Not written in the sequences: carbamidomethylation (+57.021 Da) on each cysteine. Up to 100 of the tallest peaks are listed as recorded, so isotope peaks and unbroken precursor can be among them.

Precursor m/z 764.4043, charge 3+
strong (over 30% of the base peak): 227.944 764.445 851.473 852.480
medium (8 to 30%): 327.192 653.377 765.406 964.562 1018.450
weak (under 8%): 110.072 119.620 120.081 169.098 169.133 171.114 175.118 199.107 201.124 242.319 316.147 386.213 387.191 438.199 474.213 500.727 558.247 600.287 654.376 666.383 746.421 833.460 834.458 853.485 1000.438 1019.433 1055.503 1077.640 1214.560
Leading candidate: ASLDSAGASGNSPVLLPTPAVGGPR
Assignment confidence: probable
Modifications: none
Calculated mass: 2290.1917 Da
Precursor error: -0.3 ppm
Explained intensity: 61%
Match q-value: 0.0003
Organism: Mus musculus
Residues whose order the peaks leave open: A1-D4, A6-S12, P13-V14, P17-T18, P19-V21, G22-P24
Interpreted peaks: int(PA) 169.098; int(AV) 171.114; y(1) 175.118; int(PT) 199.107; int(SL) 201.124; y(7)²⁺ 327.192; y(4) 386.213; b(4) 387.191; b(5) 474.213; y(7) 653.377; y(7) isotope 654.376; y(9)-H2O 833.460; y(9)-H2O isotope 834.458; y(9) 851.473; y(9) isotope 852.480; y(9) 2nd isotope 853.485; y(10) 964.562; b(12)-H2O 1000.438; b(12) 1018.450; y(11) 1077.640; b(14) 1214.560

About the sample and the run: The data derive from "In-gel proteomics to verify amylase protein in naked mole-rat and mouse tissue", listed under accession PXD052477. The study covers Mus musculus and Heterocephalus glaber. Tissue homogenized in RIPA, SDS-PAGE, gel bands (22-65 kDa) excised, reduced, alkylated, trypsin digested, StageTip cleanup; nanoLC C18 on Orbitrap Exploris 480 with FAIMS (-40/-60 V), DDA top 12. Sample details: extract: in-gel tryptic digest. The proteins were cleaved with trypsin. Acquisition: HCD on Orbitrap Exploris 480.